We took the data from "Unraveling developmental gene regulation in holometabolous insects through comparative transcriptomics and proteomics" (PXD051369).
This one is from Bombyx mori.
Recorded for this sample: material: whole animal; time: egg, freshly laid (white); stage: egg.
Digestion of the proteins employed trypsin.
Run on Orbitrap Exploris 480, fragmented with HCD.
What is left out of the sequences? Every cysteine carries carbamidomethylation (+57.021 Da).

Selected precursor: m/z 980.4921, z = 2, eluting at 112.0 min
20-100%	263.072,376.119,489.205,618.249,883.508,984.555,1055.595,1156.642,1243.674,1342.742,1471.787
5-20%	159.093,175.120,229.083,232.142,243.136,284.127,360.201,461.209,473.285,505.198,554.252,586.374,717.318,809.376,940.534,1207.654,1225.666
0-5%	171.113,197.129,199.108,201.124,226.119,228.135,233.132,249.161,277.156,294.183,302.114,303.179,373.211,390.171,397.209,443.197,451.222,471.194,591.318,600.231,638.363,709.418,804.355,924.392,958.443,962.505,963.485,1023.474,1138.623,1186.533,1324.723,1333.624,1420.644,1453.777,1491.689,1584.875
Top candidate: (+42.01)-ADM(+15.99)IEVSTATPAELLGAGR
Estimated confidence: 99%
Formula: C82H138N22O31S
Theoretical neutral mass: 1958.9619 Da
Precursor error: +3.9 ppm
Explained intensity: 81%
Bonds covered: 15 of 18
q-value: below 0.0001
Protein's organism: Bombyx mori
Precursor neutral mass: 1958.970 Da
Residues the ladder does not order: A1-D2, P11-E13
Fragment matches:
175.120	y1 +R
232.142	y2 +G
303.179	y3 +A
360.201	y4 +G
473.285	y5 +L
586.374	y6 +L
883.508	y9 +PAE
984.555	y10 +T
1055.595	y11 +A
1156.642	y12 +T
1243.674	y13 +S
1342.742	y14 +V
1471.787	y15 +E
1584.875	y16 +I
229.083	b2 +(+42.01)-AD
376.119	b3 +M(+15.99)
489.205	b4 +I
618.249	b5 +E
717.318	b6 +V
804.355	b7 +S
1138.623	y12-H2O
1225.666	y13-H2O
1324.723	y14-H2O
1453.777	y15-H2O
471.194	b4-H2O
554.252	b5-CH4SO
461.209	a4
171.113	LG internal
199.108	TP internal
243.136	IE internal
263.072	DM(+15.99) internal
390.171	M(+15.99)IE internal
505.198	DM(+15.99)IE internal